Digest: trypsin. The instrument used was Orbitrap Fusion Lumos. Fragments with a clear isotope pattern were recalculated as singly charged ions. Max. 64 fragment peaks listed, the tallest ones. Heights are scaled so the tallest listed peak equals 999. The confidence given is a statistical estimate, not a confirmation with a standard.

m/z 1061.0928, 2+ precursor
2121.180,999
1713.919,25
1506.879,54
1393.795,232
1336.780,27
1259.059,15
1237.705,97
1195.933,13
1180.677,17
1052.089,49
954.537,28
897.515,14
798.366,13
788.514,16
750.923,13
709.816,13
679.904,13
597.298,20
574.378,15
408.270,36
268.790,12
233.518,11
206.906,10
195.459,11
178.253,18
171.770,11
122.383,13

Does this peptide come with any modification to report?
Affirmative: a heavy SILAC label on R16 and a heavy SILAC label on K20.

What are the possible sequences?
VNNSSLIGVGYTQTLR(+10.01)PGVK(+8.01) (confidence 0.99)

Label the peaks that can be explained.
ion	m/z
y4	408.270
y5	574.378
y7	788.514
y10	1180.677
y11	1237.705
y12	1336.780
y13	1393.795
y14	1506.879
y17^2+	897.515
y18^2+	954.537
b16	1713.919
b6-18	597.298
prec-18^2+	1052.089
prec	2121.180

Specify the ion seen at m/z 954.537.
mz=954.537; ion=y18^2+; description=the last 18 residues (NSSLIGVGYTQTLRPGVK), charge 2+

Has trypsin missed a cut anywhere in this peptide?
None.

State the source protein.
Non-selective voltage-gated ion channel VDAC2 (VDAC2, P45880), residues 248 to 267.